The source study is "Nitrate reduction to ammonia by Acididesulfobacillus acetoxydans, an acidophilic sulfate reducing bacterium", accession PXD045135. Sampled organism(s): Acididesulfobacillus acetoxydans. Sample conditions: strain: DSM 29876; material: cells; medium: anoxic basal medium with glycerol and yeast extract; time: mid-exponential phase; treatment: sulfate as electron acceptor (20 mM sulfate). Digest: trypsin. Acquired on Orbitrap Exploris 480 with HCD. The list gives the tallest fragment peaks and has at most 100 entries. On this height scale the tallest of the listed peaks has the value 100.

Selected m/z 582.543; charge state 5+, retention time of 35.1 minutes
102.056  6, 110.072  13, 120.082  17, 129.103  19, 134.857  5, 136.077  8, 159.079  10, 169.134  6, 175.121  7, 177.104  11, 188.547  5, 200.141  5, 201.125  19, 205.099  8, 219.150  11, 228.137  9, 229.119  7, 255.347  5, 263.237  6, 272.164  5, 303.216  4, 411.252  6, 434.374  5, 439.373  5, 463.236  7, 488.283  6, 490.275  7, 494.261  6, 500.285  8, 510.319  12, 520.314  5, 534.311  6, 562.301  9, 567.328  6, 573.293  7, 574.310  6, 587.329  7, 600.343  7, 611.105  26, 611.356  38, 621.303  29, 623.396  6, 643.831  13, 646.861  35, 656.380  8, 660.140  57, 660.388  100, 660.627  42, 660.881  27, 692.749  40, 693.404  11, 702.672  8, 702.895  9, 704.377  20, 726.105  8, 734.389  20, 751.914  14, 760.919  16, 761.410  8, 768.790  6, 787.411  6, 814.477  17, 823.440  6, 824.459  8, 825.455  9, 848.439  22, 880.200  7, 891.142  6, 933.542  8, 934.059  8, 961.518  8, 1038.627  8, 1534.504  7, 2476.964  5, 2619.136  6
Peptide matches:
1. TGIPVHEVPLEEALKREPLLAKEALR (high, 90%)
Modifications: none
Molecular formula: C131H222N36O38
Theoretical neutral mass: 2907.6546 Da
Bonds covered: 9 of 25
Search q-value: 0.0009
Protein: glycerol-3-phosphate dehydrogenase (DEACI_1301, A0A8S0W2E3)
Residues: 111-136
Residues whose order the peaks leave open: T1-G2, P4-V5, P9-L10, E11-K22, E23-L25
Fragment ions: 175.121: y1 | 488.283: y4 | 933.542: y16 2+ | 1038.627: y18 2+ | 692.749: y18 3+ | 768.790: y20 3+ | 814.477: y21 3+ | 159.079: b2 | 272.164: b3 | 734.389: b7 | 587.329: b6-H2O | 463.236: PVHE internal | 562.301: PVHEV internal | 102.056: imm(E) | 110.072: imm(H)